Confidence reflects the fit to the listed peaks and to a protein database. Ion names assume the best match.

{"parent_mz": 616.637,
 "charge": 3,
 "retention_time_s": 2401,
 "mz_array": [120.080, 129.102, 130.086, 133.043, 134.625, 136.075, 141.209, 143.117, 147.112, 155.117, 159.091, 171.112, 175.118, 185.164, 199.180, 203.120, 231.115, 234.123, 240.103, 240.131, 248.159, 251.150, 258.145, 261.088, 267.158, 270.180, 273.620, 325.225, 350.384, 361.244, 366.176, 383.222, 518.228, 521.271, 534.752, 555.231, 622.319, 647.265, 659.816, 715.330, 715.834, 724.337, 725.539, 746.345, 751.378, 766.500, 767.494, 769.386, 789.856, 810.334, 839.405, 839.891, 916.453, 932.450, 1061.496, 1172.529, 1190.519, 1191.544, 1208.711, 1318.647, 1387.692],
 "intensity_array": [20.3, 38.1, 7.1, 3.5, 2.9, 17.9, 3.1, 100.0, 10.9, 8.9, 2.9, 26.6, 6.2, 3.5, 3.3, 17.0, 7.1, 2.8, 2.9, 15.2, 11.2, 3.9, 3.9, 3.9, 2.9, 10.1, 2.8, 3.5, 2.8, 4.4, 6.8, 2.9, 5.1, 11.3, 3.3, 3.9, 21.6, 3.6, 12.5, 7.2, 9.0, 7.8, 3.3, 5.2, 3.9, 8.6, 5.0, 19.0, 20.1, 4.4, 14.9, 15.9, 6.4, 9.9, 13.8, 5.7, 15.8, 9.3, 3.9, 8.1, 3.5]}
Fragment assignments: 120.080 [immonium F]; 129.102 [y1-H2O]; 130.086 [y1-NH3]; 133.043 [immonium C(cam)]; 136.075 [immonium Y]; 143.117 [a2]; 147.112 [y1]; 171.112 [b2]; 203.120 [int. VM-CO]; 231.115 [int. VM]; 240.131 [int. EK-H2O]; 248.159 [y2]; 258.145 [int. EK]; 261.088 [int. ME]; 270.180 [b3]; 361.244 [y3]; 518.228 [int. MEKE]; 521.271 [y4]; 622.319 [y5]; 659.816 [y10^2]; 715.330 [y11-H2O^2]; 715.834 [y11-NH3^2]; 724.337 [y11^2]; 751.378 [y6-H2O]; 769.386 [y6]; 789.856 [y12^2]; 932.450 [y7]; 1061.496 [y8]; 1172.529 [y9-H2O]; 1190.519 [y9]
Leading candidate: GIVMEKEEYFTC[Carbamidomethyl]ITK (confidence 0.99)
PTMs: carbamidomethylation on C12 | Formula: C82H130N18O26S2 | Calculated mass: 1846.8845 Da | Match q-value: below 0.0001 | From protein: DnaJ homolog subfamily C member 2 (dnj-11, Q94216) | Organism: Caenorhabditis elegans | Precursor neutral mass: 1846.889 Da | Residues the ladder does not order: G1-I2

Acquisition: Source species: Caenorhabditis elegans. Sample conditions: material: embryos; treatment: heat stress (26 °C); extract: GFP-Trap immunoprecipitation. Digested with trypsin. The mass spectrometer used was Orbitrap Exploris 480, with HCD as the fragmentation method.